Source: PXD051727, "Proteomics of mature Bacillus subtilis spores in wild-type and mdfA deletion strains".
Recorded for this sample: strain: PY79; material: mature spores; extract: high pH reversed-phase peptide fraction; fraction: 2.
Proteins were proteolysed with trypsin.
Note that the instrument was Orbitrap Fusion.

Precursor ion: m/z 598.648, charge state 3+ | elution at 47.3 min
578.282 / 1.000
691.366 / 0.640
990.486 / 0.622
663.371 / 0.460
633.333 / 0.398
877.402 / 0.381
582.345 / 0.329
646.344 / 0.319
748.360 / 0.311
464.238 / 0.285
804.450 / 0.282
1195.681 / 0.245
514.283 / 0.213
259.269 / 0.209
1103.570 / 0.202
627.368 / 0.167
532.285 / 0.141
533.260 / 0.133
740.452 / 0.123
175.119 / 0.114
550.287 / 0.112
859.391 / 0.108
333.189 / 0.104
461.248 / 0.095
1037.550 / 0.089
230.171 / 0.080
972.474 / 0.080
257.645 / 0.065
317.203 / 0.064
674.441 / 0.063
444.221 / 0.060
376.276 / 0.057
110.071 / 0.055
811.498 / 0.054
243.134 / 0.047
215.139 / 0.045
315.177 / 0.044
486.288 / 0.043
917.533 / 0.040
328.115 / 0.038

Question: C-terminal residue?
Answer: Arginine [R].

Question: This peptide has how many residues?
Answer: 14 residues long.

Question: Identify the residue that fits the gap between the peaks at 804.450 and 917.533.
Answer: The difference is 113.083, which corresponds to leucine or isoleucine (L/I), residue mass 113.084.

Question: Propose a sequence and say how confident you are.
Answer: [TMT6plex]-SM[Oxidation]NIILEDTAQGTR
ID confidence: near certain, 99%

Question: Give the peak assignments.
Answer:
| m/z | ion |
|---|---|
| 175.119 | y_1 |
| 333.189 | y_3 |
| 461.248 | y_4 |
| 532.285 | y_5 |
| 633.333 | y_6 |
| 748.360 | y_7 |
| 877.402 | y_8 |
| 990.486 | y_9 |
| 1103.570 | y_10 |
| 317.203 | b_1 |
| 464.238 | b_2 |
| 578.282 | b_3 |
| 691.366 | b_4 |
| 804.450 | b_5 |
| 917.533 | b_6 |
| 315.177 | y_3-18 |
| 444.221 | y_4-17 |
| 859.391 | y_8-18 |
| 972.474 | y_9-18 |
| 514.283 | b_3-64 |
| 627.368 | b_4-64 |
| 740.452 | b_5-64 |
| 550.287 | a_3 |
| 663.371 | a_4 |
| 215.139 | int LE-28 |
| 243.134 | int LE |
| 230.171 | intact tag |

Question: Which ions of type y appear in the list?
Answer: y1, y3, y4, y5, y6, y7, y8, y9 and y10.

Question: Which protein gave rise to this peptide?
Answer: Cysteine--tRNA ligase (cysS, Q06752), residues 448 to 461.